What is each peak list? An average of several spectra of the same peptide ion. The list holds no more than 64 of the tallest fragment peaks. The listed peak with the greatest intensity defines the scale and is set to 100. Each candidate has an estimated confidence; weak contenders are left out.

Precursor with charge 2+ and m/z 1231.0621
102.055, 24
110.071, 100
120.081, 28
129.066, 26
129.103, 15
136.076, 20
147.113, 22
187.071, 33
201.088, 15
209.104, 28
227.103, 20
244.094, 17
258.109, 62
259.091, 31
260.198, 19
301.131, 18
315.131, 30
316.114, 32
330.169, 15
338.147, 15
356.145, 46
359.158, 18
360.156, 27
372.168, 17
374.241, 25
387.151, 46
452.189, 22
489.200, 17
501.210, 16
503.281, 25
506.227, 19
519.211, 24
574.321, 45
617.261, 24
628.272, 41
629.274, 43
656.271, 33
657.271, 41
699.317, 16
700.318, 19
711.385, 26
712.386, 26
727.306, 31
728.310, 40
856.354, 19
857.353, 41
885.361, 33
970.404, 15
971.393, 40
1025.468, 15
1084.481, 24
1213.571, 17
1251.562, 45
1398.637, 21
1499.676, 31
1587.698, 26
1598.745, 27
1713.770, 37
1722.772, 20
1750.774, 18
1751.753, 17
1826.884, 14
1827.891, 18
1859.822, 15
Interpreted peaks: 147.113 (y1 +K), 260.198 (y2 +L), 374.241 (y3 +N), 503.281 (y4 +E), 574.321 (y5 +A), 711.385 (y6 +H), 1025.468 (y8 +E[+21.9819]Y), 1251.562 (y10 +PE), 1398.637 (y11 +F), 1499.676 (y12 +T), 1598.745 (y13 +V), 1713.770 (y14 +D), 1826.884 (y15 +I), 129.066 (b2 +AG), 258.109 (b3 +E), 387.151 (b4 +E), 1587.698 (b14), 1750.774 (b15 +Y), 129.103 (y1-H2O), 617.261 (b6-H2O), 359.158 (a4), 1722.772 (a15), 187.071 (int GE), 201.088 (int AE), 209.104 (int HA), 227.103 (int PE), 244.094 (int EN), 259.091 (int EE), 301.131 (int YH), 315.131 (int AEN), 316.114 (int GEE), 330.169 (int TID), 338.147 (int HAE), 372.168 (int YHA), 452.189 (int HAEN), 501.210 (int YHAE), 102.055 (imm(E)), 110.071 (imm(H)), 120.081 (imm(F)), 136.076 (imm(Y)), 1751.753 (b15 13C), 1827.891 (y15 13C)
Sequences that fit:
1) AGEEFTIDVTFPEEYHAENLK + a sodium ion in place of a proton (+21.982 Da) (site open) (prob. 0.99)
Species: Escherichia coli

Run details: Biological source: Escherichia coli. Frag. method: HCD.